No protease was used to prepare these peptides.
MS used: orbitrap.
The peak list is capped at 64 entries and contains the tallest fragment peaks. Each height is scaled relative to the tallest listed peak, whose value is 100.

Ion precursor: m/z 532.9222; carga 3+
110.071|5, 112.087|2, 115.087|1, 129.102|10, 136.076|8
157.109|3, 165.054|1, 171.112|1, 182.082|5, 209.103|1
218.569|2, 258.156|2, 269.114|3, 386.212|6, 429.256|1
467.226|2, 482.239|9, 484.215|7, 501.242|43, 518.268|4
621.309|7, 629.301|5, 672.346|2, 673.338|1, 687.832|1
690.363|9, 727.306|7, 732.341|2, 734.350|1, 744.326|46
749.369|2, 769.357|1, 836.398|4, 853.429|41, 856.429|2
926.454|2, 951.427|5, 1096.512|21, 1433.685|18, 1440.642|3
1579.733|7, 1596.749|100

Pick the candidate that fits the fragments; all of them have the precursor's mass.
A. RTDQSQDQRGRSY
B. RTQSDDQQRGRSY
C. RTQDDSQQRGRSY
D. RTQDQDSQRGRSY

Answer D: RTQDQDSQRGRSY. Compare the matched b and y ions: 7 for A, 6 for B, 8 for C and 11 for D.

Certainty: near certain, 99%
Fragment annotation: y1 (182.082); y2 (269.114); y4 (482.239); y7 (853.429); y9 (1096.512); y12 (1440.642); b2 (258.156); b3 (386.212); b4 (501.242); b5 (629.301); b6 (744.326); y5-NH3 (621.309); y6-NH3 (749.369); y7-NH3 (836.398); y8-NH3 (951.427); b4-NH3 (484.215); b6-NH3 (727.306); precursor (1596.749); Imm-R-NH3 (112.087); Imm-Y (136.076)